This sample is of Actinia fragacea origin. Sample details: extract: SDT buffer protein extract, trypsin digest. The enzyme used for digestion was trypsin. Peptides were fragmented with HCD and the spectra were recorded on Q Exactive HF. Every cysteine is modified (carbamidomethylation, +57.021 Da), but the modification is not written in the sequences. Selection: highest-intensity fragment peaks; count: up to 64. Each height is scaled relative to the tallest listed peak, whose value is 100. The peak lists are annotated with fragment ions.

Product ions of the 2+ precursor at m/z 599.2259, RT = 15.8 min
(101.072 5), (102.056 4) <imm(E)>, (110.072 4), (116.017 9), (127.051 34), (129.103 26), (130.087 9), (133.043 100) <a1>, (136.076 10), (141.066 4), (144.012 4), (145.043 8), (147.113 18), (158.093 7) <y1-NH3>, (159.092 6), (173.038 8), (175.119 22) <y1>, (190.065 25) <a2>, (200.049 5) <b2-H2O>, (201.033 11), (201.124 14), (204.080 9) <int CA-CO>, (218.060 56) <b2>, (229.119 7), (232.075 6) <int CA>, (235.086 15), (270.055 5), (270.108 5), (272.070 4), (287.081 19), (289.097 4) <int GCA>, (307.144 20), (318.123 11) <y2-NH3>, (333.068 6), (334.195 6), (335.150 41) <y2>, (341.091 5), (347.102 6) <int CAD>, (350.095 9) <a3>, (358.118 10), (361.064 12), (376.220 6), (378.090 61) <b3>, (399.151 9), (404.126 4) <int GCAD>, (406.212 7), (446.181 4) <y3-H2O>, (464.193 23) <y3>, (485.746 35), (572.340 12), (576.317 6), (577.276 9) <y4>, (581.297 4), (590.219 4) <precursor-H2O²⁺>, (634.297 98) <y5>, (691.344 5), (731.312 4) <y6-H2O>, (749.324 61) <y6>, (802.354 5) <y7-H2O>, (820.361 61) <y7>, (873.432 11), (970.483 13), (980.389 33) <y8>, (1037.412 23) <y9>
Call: CGCADGLECR, probability 99%
Precursor error: -0.0 ppm
Matched intensity: 64%
Bond coverage: 9 of 9
Neutral mass: 1196.437 Da
Residues whose order the peaks leave open: none